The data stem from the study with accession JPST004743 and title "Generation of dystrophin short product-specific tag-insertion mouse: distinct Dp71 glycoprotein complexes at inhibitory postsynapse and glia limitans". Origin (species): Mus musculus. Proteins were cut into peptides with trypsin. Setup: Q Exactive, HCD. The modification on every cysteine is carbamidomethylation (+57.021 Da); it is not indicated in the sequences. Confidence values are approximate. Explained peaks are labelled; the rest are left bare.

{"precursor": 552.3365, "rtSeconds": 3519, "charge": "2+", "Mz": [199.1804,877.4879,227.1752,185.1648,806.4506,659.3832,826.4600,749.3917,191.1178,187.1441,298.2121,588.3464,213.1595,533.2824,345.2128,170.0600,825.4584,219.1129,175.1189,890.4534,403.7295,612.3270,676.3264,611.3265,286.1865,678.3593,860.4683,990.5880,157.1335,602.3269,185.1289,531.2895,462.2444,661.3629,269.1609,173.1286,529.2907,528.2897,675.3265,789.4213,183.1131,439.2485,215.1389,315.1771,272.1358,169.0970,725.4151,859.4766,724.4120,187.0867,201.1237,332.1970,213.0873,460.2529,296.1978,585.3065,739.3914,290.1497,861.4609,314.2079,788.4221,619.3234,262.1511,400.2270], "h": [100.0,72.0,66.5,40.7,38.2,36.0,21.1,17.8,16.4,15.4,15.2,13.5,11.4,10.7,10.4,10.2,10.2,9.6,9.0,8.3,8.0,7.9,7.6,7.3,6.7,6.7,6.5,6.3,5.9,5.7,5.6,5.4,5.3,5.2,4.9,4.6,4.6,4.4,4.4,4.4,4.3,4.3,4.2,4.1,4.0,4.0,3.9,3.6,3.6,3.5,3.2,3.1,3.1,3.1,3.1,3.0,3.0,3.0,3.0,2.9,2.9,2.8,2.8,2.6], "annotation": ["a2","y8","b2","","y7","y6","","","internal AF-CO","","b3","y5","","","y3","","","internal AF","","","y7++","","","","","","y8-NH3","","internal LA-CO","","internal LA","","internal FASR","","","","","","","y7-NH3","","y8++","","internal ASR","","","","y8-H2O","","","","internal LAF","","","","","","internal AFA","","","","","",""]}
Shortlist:
1. LLAFASRPTK - high, 99%
Mods: none
Calculated monoisotopic mass: 1102.6499 Da
Precursor mass error: +7.8 ppm
Bond coverage: 5 of 9
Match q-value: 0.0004
Protein match: Rho guanine nucleotide exchange factor TIAM1 (Tiam1, Q60610)
Residues: 639-648
Organism: Mus musculus
Observed mass: 1102.658 Da